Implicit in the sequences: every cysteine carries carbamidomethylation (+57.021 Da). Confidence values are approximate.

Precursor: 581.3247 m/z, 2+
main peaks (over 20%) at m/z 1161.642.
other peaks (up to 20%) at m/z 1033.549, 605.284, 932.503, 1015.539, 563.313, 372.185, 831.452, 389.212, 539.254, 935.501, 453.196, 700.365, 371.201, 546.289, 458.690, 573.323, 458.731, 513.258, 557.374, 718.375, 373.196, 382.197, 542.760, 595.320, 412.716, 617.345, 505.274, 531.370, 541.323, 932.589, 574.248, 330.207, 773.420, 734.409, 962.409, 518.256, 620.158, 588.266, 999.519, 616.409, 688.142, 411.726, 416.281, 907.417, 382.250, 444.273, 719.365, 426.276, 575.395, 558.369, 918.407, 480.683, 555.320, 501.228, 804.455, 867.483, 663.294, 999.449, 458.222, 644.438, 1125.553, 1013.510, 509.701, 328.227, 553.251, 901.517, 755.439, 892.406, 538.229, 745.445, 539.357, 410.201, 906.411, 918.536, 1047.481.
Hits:
1) KTTLLSEQNK: firm
Elemental formula: C49H88N14O18; Mass error: -4.5 ppm; Share of listed intensity explained: 59%; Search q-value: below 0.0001; Cleavage: one end was not made by the enzyme; Residues whose order the peaks leave open: none
Annotation: y_3-H2O+ = 371.201 | y_3-NH3+ = 372.185 | y_3+ = 389.212 | b_4-H2O+ = 426.276 | b_4+ = 444.273 | int. LSEQ = 458.222 | y_4-NH3+ = 501.228 | y_4+ = 518.256 | b_5-H2O+ = 539.357 | b_5+ = 557.374 | y_5-NH3+ = 588.266 | y_5+ = 605.284 | y_6-H2O+ = 700.365 | y_6+ = 718.375 | b_7-H2O+ = 755.439 | y_7+ = 831.452 | b_8+ = 901.517 | y_8+ = 932.503 | b_9+ = 1015.539 | y_9+ = 1033.549 | precursor+ = 1161.642

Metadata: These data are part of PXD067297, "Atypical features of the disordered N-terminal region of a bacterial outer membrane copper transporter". The sample analysed here came from Caulobacter vibrioides NA1000. The sample: strain: NA1000; medium: PYE. Proteolytic enzyme: trypsin. Instrument of acquisition: timsTOF Pro.